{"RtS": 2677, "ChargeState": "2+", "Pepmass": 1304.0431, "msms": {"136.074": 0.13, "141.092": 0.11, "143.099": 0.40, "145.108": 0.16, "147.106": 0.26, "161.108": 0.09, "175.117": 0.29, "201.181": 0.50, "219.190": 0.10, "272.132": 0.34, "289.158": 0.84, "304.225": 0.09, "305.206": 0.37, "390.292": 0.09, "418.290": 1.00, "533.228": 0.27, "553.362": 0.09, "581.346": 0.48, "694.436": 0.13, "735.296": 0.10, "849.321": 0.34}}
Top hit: (+304.21)-IYIC(+57.02)DGDNDC(+57.02)LDNSDEDNR [high, 90%]
Mods: an iTRAQ 8-plex tag on the N-terminus, carbamidomethylation on C4 and carbamidomethylation on C10
Theoretical neutral mass: 2606.0804 Da
Precursor error: -3.3 ppm
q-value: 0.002
From protein: Megalin, isoform A (mgl, A8JTM7)
Protein positions: 3051-3069
Neutral mass: 2606.072 Da
Order not fixed by the main ion series: C4-D12, S14-D15, E16-D17
Fragment assignments: 136.074 imm(Y), 175.117 y1, 272.132 y2-NH3, 289.158 y2, 305.206 intact tag, 390.292 a1, 418.290 b1, 533.228 y4, 553.362 a2, 581.346 b2, 694.436 b3, 735.296 y6, 849.321 y7

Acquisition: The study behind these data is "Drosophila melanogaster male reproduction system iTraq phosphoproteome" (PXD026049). The sample was taken from Drosophila melanogaster. Sample details: material: male reproductive system (testis, accessory gland, ejaculatory duct, ejaculatory bulb); extract: TiO2 phosphopeptide enrichment; mixed conditions: Wolbachia wMel-infected and uninfected males, 3 replicates each. Enzyme: trypsin. Setup: Q Exactive HF, HCD.